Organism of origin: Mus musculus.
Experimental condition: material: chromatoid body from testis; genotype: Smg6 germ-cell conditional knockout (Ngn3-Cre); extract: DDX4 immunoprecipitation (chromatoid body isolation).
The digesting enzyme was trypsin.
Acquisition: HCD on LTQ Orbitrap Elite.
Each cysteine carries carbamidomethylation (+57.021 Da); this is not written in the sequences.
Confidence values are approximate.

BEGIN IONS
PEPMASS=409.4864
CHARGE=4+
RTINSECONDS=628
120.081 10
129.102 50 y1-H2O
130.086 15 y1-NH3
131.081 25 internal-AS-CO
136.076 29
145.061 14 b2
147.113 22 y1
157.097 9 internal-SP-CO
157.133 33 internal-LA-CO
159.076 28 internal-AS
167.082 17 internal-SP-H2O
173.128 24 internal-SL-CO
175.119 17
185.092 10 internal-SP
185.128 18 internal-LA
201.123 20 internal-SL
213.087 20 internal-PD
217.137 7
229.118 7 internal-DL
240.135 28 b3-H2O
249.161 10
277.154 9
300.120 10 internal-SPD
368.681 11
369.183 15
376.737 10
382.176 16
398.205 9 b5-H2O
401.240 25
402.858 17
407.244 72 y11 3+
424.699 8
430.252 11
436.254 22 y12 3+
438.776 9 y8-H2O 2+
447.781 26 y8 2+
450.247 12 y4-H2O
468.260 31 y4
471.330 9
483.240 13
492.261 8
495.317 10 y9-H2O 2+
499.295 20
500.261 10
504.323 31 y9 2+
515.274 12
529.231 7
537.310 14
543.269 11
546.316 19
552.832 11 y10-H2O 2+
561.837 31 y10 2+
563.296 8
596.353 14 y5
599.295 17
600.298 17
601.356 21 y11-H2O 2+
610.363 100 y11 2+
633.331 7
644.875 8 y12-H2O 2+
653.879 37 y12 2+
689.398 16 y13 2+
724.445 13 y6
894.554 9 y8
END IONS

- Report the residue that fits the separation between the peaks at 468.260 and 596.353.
  The gap is 128.093, which matches lysine (K), residue mass 128.095.

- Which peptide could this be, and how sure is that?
  #1 GSLASPDLGLKKPSHK (prob. 99%)

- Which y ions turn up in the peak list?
  y1, y4, y5, y6, y8, y9, y10, y11, y12 and y13.

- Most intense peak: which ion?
  m/z 610.363 corresponds to y11 2+, i.e. the last 11 residues (PDLGLKKPSHK), charge 2+.

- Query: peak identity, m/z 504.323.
  That peak, m/z 504.323, is y9 2+: the last 9 residues (LGLKKPSHK), charge 2+.